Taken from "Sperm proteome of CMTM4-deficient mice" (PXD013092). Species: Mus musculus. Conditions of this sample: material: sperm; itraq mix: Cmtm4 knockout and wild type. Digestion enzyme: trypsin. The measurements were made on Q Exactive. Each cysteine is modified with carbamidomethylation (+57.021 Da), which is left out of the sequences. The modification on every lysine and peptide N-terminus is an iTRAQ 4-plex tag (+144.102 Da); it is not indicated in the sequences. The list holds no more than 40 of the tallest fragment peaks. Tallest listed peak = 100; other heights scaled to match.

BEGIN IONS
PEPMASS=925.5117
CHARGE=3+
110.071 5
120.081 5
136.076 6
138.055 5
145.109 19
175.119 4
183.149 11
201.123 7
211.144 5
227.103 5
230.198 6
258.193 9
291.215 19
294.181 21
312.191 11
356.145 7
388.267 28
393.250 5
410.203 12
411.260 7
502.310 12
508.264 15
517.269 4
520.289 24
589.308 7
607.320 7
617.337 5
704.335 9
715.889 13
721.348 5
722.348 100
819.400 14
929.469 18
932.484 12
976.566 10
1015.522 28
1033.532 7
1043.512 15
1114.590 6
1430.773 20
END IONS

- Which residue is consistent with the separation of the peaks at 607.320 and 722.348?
  Gap: 115.028 | Match: aspartate (D) | Residue mass: 115.027

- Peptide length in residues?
  Residue count: 21.

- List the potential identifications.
  LFDSDPITVVLPEEVSKDNPK - near certain, 99%

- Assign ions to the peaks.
  b5 = 722.348; y2 = 388.267; b8-H2O = 1015.522; b3 = 520.289; int PIT-H2O = 294.181; y10 = 1430.773; whole tag = 145.109; y1 = 291.215; b6 = 819.400; y10++ = 715.889; b7 = 932.484; y3 = 502.310; int PI-CO = 183.149; int PIT = 312.191; y6 = 976.566; b1 = 258.193; b5-H2O = 704.335; b4 = 607.320; int TV = 201.123; b8 = 1033.532; b4-H2O = 589.308; int PEE = 356.145; int PITV = 411.260; b9-H2O = 1114.590; a1 = 230.198; int PI = 211.144; int PE = 227.103; y4 = 617.337; immonium F = 120.081

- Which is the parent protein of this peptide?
  Clusterin (Clu, Q06890), residues 408 to 428.